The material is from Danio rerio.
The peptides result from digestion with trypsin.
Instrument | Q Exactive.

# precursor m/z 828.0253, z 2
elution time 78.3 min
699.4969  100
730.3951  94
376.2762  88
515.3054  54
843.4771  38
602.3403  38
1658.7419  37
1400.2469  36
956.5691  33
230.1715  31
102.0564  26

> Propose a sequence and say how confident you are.
  [+229.1629]-AVDSQLLPLIK[+229.1629]: confident

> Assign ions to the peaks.
376.2762: y1+
699.4969: y4+
515.3054: b3+
602.3403: b4+
730.3951: b5+
843.4771: b6+
956.5691: b7+
230.1715: cleaved tag

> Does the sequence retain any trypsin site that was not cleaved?
No missed cleavages.

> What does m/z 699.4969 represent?
The ion y4+ gives the peak at m/z 699.4969; it corresponds to the last 4 residues (PLIK), charge 1+.